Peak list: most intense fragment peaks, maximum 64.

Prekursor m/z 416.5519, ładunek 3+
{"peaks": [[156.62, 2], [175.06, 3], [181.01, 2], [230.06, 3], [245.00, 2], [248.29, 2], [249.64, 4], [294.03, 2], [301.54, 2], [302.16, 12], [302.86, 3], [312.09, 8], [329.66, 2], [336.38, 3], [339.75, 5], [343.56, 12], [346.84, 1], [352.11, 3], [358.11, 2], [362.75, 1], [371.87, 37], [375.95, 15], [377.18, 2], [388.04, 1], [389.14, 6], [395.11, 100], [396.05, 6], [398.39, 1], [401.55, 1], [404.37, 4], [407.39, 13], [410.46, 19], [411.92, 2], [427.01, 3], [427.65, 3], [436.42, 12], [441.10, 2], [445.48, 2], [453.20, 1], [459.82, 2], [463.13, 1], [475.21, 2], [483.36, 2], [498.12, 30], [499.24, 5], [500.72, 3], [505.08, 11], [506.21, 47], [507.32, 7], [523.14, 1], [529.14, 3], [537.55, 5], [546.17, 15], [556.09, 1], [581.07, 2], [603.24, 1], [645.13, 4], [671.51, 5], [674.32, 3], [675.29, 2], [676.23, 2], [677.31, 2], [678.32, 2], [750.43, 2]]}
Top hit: [TMT6plex]-IYPM[Oxidation]GEHR
Confidence in the match: 99%
Modified residues: a TMT 6/10/11-plex tag on the N-terminus and oxidation on M4
Mass error: +0.6 ppm
Source protein: Secretogranin-1 (Chgb, P16014)
Location: 170-177
Measured neutral mass: 1246.634 Da
Order not shown by the fragments: I1-Y2, G5-E6
Identified fragments: 175.06: y1; 312.09: y2; 156.62: y2^2; 498.12: y4; 249.64: y4^2; 645.13: y5; 371.87: y6^2; 506.21: b2; 302.16: b3^2; 375.95: b4^2; 395.11: b5-H2O^2; 410.46: parent-H2O^3; 499.24: y4 13C; 507.32: b2 13C

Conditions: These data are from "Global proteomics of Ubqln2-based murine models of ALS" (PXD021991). The study's record names Homo sapiens and Mus musculus. Recorded for this sample: material: hippocampus; tmt channels: Ubqln2 knockout and wild type littermates mixed; method: TMT10-plex SPS-MS3, Orbitrap Fusion; fraction: 9. Enzyme: trypsin. Peptides were fragmented with CID. MS2 resolution: low (0.5 m/z tolerance).